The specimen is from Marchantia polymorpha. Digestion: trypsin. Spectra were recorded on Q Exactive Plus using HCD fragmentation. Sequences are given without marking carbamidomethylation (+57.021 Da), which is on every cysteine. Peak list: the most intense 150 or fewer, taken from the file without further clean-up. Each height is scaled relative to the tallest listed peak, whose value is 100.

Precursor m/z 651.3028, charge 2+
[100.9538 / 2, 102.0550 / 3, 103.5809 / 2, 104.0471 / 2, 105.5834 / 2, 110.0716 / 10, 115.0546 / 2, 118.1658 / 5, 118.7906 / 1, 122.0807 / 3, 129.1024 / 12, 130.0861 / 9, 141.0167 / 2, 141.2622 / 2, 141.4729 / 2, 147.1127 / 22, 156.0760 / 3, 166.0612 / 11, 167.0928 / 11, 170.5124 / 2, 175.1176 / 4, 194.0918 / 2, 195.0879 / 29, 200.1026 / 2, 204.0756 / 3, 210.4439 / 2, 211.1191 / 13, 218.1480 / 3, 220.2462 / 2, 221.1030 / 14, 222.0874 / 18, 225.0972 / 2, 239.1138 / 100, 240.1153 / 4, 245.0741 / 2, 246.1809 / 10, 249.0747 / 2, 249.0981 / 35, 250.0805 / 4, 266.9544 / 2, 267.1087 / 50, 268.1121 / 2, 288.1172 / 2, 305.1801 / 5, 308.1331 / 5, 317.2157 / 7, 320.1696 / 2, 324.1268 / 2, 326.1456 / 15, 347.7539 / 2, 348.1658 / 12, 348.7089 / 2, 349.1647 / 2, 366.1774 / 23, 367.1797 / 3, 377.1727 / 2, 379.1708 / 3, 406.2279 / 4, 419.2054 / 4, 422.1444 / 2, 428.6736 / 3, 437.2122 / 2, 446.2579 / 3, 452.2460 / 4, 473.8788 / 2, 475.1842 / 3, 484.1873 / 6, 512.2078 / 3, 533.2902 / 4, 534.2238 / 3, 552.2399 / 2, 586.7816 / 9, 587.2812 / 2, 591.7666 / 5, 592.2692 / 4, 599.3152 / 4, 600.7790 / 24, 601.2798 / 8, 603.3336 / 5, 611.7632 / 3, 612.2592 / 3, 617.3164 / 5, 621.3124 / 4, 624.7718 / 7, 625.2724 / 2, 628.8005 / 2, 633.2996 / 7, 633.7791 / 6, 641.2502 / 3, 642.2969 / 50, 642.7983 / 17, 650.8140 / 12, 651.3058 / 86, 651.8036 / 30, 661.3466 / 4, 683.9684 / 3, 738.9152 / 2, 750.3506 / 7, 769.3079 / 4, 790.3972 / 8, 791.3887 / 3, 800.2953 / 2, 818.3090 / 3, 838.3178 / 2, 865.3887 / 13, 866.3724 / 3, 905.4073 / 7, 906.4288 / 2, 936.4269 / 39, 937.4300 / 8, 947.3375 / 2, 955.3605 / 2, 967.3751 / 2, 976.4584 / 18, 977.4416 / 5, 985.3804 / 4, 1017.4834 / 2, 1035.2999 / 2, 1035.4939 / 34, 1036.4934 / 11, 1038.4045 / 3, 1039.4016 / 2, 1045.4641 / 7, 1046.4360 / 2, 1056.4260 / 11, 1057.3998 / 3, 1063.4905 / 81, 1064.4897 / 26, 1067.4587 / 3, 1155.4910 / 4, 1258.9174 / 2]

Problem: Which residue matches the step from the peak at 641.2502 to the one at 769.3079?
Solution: The distance between the peaks is 128.0577, which fits the residue mass of glutamine (Q), 128.0586.

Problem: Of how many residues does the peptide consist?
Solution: Number of residues: 12.

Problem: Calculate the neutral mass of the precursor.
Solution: The neutral mass is 1300.591 Da, from (m/z − 1.00728) × 2.

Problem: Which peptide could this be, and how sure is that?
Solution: THSADEQSEAVK, 99%

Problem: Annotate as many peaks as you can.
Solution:
102.0550 Imm-E
110.0716 Imm-H
129.1024 y1-H2O
130.0861 y1-NH3
147.1127 y1
211.1191 a2
221.1030 b2-H2O
225.0972 internal HS
239.1138 b2
240.1153 b2 iso1
245.0741 internal DE
246.1809 y2
288.1172 internal SEA
308.1331 b3-H2O
317.2157 y3
326.1456 b3
379.1708 b4-H2O
428.6736 b8 2+
446.2579 y4
484.1873 b9-H2O 2+
512.2078 b5
533.2902 y5
591.7666 y11-H2O 2+
592.2692 y11-H2O 2+ iso1
600.7790 y11 2+
601.2798 y11 2+ iso1
641.2502 b6
642.2969 prec-H2O 2+
642.7983 prec-H2O 2+ iso1
661.3466 y6
769.3079 b7
790.3972 y7
838.3178 b8-H2O
905.4073 y8
967.3751 b9-H2O
976.4584 y9
985.3804 b9
1038.4045 b10-H2O
1039.4016 b10-H2O iso1
1045.4641 y10-H2O
1056.4260 b10
1063.4905 y10
1064.4897 y10 iso1
1155.4910 b11

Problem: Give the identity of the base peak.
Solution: You are looking at b2 at m/z 239.1138, which corresponds to the first 2 residues (TH), charge 1+.

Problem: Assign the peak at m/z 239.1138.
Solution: Identity of m/z 239.1138: b2 - the first 2 residues (TH), charge 1+.